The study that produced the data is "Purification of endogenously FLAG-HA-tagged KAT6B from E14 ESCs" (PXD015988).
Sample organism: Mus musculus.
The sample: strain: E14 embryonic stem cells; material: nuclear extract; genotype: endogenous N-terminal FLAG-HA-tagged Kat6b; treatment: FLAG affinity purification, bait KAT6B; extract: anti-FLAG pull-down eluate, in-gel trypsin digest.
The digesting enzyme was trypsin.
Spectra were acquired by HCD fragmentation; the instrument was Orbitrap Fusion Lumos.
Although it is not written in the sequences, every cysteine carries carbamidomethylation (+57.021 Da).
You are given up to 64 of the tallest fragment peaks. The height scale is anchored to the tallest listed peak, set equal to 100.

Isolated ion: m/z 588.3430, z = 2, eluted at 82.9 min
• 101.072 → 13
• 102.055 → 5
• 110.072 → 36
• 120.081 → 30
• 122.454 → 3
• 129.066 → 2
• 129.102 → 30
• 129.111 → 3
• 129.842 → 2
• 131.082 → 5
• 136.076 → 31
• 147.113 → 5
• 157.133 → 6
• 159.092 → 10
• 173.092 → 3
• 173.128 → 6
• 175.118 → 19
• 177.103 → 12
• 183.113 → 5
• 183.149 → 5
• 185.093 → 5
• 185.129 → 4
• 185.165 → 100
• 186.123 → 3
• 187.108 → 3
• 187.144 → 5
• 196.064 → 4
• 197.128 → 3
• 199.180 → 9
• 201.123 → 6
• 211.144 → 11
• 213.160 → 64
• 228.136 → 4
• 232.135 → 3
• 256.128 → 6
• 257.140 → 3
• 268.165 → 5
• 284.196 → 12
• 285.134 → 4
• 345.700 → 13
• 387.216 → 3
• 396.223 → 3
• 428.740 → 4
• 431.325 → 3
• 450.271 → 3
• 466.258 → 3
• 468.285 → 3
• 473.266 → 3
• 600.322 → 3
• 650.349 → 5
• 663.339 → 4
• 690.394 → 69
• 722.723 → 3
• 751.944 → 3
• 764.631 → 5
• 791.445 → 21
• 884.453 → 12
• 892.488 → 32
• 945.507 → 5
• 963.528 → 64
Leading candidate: VLATTPSAIFR
Confidence: secure
Close rivals: none found
Modified residues: none
Molecular formula: C54H90N14O15
Mass error: +0.4 ppm
Protein match: Aladin (Aaas, Q8R3F7)
Residues: 302-312
Protein's organism: Mus musculus
Order not shown by the fragments: V1-L2, P6-F10
Peak assignments:
mz,ion
185.17,a2
690.39,y6
963.53,y9
213.16,b2
892.49,y8
120.08,imm F
791.45,y7
175.12,y1
345.70,y6 2+
284.20,b3
157.13,internal LA-CO
256.13,internal PSA
185.09,internal PS
945.51,y9-H2O
185.13,internal LA
473.27,y9-H2O 2+
387.22,y7-H2O 2+
396.22,y7 2+
468.29,b5-H2O
173.09,internal AT